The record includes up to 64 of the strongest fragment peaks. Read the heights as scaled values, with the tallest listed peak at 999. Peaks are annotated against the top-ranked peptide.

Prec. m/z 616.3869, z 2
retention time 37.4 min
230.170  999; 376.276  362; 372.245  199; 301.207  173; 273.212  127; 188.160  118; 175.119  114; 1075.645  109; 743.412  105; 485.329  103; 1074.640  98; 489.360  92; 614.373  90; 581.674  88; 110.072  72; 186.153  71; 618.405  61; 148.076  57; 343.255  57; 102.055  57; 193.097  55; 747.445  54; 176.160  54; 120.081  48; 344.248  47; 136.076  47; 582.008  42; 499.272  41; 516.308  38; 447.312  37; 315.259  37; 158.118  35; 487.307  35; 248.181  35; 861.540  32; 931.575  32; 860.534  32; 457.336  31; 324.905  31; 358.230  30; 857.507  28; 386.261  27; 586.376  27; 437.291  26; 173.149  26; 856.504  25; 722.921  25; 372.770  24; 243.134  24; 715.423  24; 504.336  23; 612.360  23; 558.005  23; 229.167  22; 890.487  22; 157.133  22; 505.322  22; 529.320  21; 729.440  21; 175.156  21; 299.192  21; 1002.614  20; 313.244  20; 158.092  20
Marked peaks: 102.06 [imm. E] | 230.17 [intact tag] | 273.21 [a1+] | 301.21 [b1+] | 344.25 [a2+] | 372.25 [b2+] | 376.28 [y1+] | 457.34 [a3+] | 485.33 [b3+] | 489.36 [y2+] | 586.38 [a4+] | 614.37 [b4+] | 618.41 [y3+] | 715.42 [a5+] | 729.44 [y4-H2O+] | 743.41 [b5+] | 747.45 [y4+] | 856.50 [b6+] | 860.53 [y5+] | 861.54 [y5+ 13C] | 931.58 [y6+]
Call: (+229.16)-AAIEEIK(+229.16)
Est. probability: 0.50
Lower-ranked matches: (+229.16)-AAIEELK(+229.16) 0.50
Observed mass: 1230.759 Da

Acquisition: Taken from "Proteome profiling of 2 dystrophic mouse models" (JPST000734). The sample analysed here came from Mus musculus. The digest was prepared with trypsin. Instrument = Q Exactive; fragmentation = HCD.